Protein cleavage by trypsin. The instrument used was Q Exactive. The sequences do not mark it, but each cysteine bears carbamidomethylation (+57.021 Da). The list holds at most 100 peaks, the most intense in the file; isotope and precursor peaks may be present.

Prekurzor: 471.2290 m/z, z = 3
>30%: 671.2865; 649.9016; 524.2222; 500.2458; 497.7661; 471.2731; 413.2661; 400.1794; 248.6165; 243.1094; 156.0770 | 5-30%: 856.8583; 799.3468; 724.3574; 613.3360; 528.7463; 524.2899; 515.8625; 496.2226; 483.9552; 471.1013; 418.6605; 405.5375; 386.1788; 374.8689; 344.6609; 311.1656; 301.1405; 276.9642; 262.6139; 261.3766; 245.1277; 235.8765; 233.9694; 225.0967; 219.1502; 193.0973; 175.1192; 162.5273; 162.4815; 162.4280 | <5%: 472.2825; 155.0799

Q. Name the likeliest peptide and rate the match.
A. {"DRDHFQLGSLSH": "firm"}

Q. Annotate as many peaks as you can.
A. {"156.0770": "y1 +H", "243.1094": "y2 +S", "500.2458": "y5 +GSL", "613.3360": "y6 +L", "524.2222": "b4", "262.6139": "b4²⁺", "671.2865": "b5 +F", "799.3468": "b6 +Q", "400.1794": "b6²⁺", "528.7463": "b9²⁺ +LGS", "225.0967": "y2-H2O", "724.3574": "y7-NH3"}

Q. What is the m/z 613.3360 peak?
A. The peak at m/z 613.3360 belongs to y6, i.e. the last 6 residues (LGSLSH), charge 1+.

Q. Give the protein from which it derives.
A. AP-3 complex subunit beta (LOC113043166, A0A6P6JEH5, Carassius auratus), residues 665 to 676 (other genes whose proteins hold it: 1).

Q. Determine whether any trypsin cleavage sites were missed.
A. The peptide has 1, after R2.

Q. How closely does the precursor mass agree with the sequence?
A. +0.8 ppm, based on a calculated m/z of 471.2286.